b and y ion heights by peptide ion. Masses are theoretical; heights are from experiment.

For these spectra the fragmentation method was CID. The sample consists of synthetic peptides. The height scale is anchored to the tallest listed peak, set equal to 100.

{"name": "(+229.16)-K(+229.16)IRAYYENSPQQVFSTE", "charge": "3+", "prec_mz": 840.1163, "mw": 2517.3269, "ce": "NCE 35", "moz": [249.11, 336.14, 483.21, 545.86, 582.28, 627.39, 691.91, 710.34, 748.93, 792.45, 905.01, 935.45, 969.04, 1018.57, 1022.48, 1092.10, 1135.62, 1136.52, 1186.14], "intensity": [2, 3, 6, 4, 2, 4, 10, 3, 17, 33, 43, 7, 64, 100, 2, 53, 33, 6, 2], "label": ["y2", "y3", "y4", "b5++", "y5", "b6++", "b7++", "y6", "b8++", "b9++", "b11++", "y8", "b12++", "b13++", "y9", "b14++", "b15++", "y10", "b16++"]}

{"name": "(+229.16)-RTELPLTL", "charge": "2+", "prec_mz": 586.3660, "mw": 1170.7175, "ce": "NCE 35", "moz": [233.15, 365.23, 386.27, 413.75, 443.29, 470.29, 487.32, 520.82, 556.37, 616.36, 685.41, 729.45, 939.58, 1040.63], "intensity": [21, 17, 5, 47, 24, 79, 3, 100, 16, 30, 2, 57, 48, 6], "label": ["y2", "b4++", "b1", "b5++", "y4", "b6++", "b2", "b7++", "y5", "b3", "y6", "b4", "b6", "b7"]}

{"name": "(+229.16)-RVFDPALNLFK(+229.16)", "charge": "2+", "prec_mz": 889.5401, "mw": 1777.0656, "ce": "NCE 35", "moz": [376.28, 386.27, 523.34, 632.41, 636.43, 747.44, 750.47, 863.56, 1028.61, 1031.65, 1255.74, 1392.81, 1402.80], "intensity": [3, 2, 3, 1, 2, 100, 2, 1, 1, 97, 1, 2, 2], "label": ["y1", "b1", "y2", "b3", "y3", "b4", "y4", "y5", "b7", "y7", "b9", "y10", "b10"]}

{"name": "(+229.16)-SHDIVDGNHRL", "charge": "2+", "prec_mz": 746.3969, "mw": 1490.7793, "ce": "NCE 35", "moz": [288.20, 317.20, 425.26, 454.26, 569.29, 588.30, 596.33, 602.80, 680.85, 682.37, 711.35, 781.44, 810.42, 896.47, 923.51, 953.49, 1038.53, 1067.53, 1175.59, 1204.59], "intensity": [1, 4, 2, 4, 56, 3, 100, 2, 15, 12, 8, 8, 8, 91, 41, 1, 7, 4, 5, 2], "label": ["y2", "b1", "y3", "b2", "b3", "y10++", "y5", "b9++", "b10++", "b4", "y6", "b5", "y7", "b6", "y8", "b7", "y9", "b8", "y10", "b9"]}

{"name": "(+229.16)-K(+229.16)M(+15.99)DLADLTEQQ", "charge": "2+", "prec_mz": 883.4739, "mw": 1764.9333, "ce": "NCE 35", "moz": [275.14, 505.23, 517.31, 574.82, 587.43, 618.31, 631.36, 681.89, 733.34, 734.46, 746.41, 804.37, 810.44, 849.49, 917.46, 962.57, 1032.48, 1033.61, 1148.64, 1261.72, 1362.77, 1491.81, 1619.87], "intensity": [2, 3, 3, 37, 7, 9, 12, 17, 3, 3, 35, 2, 100, 33, 9, 5, 1, 9, 28, 7, 4, 10, 1], "label": ["y2", "y4", "b5++", "b6++", "b1", "y5", "b7++", "b8++", "y6", "b2", "b9++", "y7", "b10++", "b3", "y8", "b4", "y9", "b5", "b6", "b7", "b8", "b9", "b10"]}

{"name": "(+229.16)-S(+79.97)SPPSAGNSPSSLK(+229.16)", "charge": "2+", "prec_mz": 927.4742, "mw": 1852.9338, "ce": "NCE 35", "moz": [376.28, 397.17, 484.20, 489.36, 576.39, 581.25, 637.35, 663.42, 678.31, 685.88, 729.39, 760.48, 765.34, 836.38, 847.51, 893.40, 961.55, 1007.44, 1018.57, 1089.61, 1094.47, 1176.64, 1191.52, 1273.69, 1278.56, 1370.75, 1457.78, 1478.67], "intensity": [29, 15, 11, 9, 10, 7, 1, 7, 2, 27, 3, 60, 5, 5, 28, 5, 9, 14, 42, 25, 5, 7, 3, 18, 1, 100, 36, 4], "label": ["y1", "b1", "b2", "y2", "y3", "b3", "y11++", "y4", "b4", "y12++", "y13++", "y5", "b5", "b6", "y6", "b7", "y7", "b8", "y8", "y9", "b9", "y10", "b10", "y11", "b11", "y12", "y13", "b13"]}

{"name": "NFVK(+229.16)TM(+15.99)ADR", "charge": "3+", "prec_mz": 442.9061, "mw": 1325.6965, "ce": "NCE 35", "moz": [175.12, 262.12, 290.15, 305.14, 359.73, 361.19, 410.25, 483.77, 508.22, 519.29, 533.30, 576.80, 606.83, 609.27], "intensity": [3, 17, 2, 2, 13, 31, 4, 71, 5, 2, 100, 2, 2, 14], "label": ["y1", "b2", "y2", "y5++", "b4++", "b3", "b5++", "b6++", "y4", "b7++", "y7++", "b8++", "y8++", "y5"]}

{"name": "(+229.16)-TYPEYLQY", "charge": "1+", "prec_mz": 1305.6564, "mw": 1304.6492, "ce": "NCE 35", "moz": [494.28, 591.33, 720.38, 812.38, 883.44, 975.45, 996.52, 1124.58], "intensity": [30, 1, 44, 18, 72, 15, 85, 100], "label": ["b2", "b3", "b4", "y6", "b5", "y7", "b6", "b7"]}

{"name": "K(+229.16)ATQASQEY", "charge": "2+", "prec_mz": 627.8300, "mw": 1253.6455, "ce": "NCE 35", "moz": [311.12, 365.23, 408.74, 429.30, 439.18, 472.77, 526.21, 530.35, 537.29, 597.25, 658.41, 725.31, 729.45, 816.48, 826.36, 944.54], "intensity": [5, 2, 3, 7, 5, 10, 7, 5, 100, 15, 10, 2, 17, 12, 4, 22], "label": ["y2", "b5++", "b6++", "b2", "y3", "b7++", "y4", "b3", "b8++", "y5", "b4", "y6", "b5", "b6", "y7", "b7"]}

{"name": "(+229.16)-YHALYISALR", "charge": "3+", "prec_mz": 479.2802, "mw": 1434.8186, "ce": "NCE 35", "moz": [175.12, 265.65, 280.18, 288.20, 301.17, 357.71, 359.24, 361.71, 393.23, 418.26, 439.24, 446.27, 453.77, 495.78, 530.29, 539.30, 559.36, 574.82, 601.33, 631.36, 714.41, 722.42, 835.50, 877.48, 906.54], "intensity": [3, 25, 2, 4, 52, 90, 15, 10, 3, 4, 100, 69, 2, 10, 37, 6, 62, 2, 36, 3, 18, 77, 11, 5, 2], "label": ["y1", "b2++", "y5++", "y2", "b3++", "b4++", "y3", "y6++", "b1", "y7++", "b5++", "y4", "y8++", "b6++", "b2", "b7++", "y5", "b8++", "b3", "b9++", "b4", "y6", "y7", "b5", "y8"]}

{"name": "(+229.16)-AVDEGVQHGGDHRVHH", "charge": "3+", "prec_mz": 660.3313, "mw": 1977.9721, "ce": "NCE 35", "moz": [293.14, 400.28, 457.72, 515.30, 526.25, 533.28, 548.31, 561.79, 590.30, 639.81, 644.35, 647.81, 668.32, 685.36, 701.37, 716.34, 732.85, 790.36, 794.39, 800.44, 839.89, 843.93, 857.41, 912.46, 914.43, 928.49, 1051.49, 1065.55, 1294.62], "intensity": [4, 9, 9, 30, 17, 20, 15, 13, 7, 46, 22, 100, 9, 46, 9, 4, 7, 7, 13, 11, 9, 15, 4, 96, 11, 24, 4, 2, 4], "label": ["y2", "b2", "y8++", "b3", "y9++", "b8++", "y4", "b9++", "b10++", "y11++", "b4", "b11++", "y12++", "y5", "b5", "b12++", "y13++", "y14++", "b13++", "b6", "y15++", "b14++", "y7", "b15++", "y8", "b7", "y9", "b8", "b11"]}

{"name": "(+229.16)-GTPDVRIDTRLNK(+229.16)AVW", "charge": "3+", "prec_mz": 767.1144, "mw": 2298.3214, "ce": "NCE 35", "moz": [388.24, 485.29, 542.30, 600.32, 608.87, 666.39, 670.88, 699.39, 732.46, 850.51, 956.55, 959.59, 1083.60, 1216.74], "intensity": [3, 2, 6, 51, 37, 3, 1, 12, 1, 100, 2, 1, 19, 7], "label": ["b2", "b3", "b8++", "b4", "y8++", "y9++", "b10++", "b5", "y4", "y12++", "y14++", "y6", "b8", "y8"]}